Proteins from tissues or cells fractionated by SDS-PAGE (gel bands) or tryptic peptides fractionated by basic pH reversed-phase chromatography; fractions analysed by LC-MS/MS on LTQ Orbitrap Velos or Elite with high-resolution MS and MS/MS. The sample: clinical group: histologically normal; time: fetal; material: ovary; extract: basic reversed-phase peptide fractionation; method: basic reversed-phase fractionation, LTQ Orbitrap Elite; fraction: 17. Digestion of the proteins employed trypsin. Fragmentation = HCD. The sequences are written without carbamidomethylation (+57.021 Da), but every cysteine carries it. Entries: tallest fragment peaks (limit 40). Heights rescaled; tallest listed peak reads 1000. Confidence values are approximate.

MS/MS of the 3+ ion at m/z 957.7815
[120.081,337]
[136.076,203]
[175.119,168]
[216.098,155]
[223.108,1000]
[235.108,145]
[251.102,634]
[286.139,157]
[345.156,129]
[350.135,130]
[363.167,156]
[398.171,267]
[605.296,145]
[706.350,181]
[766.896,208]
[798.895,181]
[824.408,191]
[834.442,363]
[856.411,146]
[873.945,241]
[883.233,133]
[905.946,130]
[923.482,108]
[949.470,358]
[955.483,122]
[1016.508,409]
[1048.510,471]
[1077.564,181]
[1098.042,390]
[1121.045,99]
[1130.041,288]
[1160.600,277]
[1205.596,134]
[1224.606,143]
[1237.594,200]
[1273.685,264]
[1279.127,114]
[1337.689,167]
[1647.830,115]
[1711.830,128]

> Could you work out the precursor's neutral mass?
2870.323 Da = 3 × (m/z − 1.00728).

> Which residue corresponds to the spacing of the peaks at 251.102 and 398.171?
The distance between the peaks is 147.069, which fits the residue mass of phenylalanine (F), 147.068.

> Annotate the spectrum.
175.119 y1
605.296 y5
706.350 y6
834.442 y7
949.470 y8
1077.564 y9
1224.606 y10
1337.689 y11
798.895 y13^2
1711.830 y14
856.411 y14^2
905.946 y15^2
955.483 y16^2
1048.510 y18^2
1130.041 y19^2
1237.594 y21^2
251.102 b2
398.171 b3
1160.600 y10-CH4SO
1273.685 y11-CH4SO
766.896 y13-CH4SO^2
824.408 y14-CH4SO^2
873.945 y15-CH4SO^2
923.482 y16-CH4SO^2
1016.508 y18-CH4SO^2
1098.042 y19-CH4SO^2
1121.045 y19-H2O^2
1205.596 y21-CH4SO^2
223.108 a2
216.098 int(SQ)
235.108 int(FS)
286.139 int(GEV)
345.156 int(FSQ-H2O)
350.135 int(YGE)
363.167 int(FSQ)
120.081 F immonium
136.076 Y immonium

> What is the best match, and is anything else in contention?
SYFSQYGEVVDCVIM[Oxidation]KDKTTNQSR
ID confidence: 99%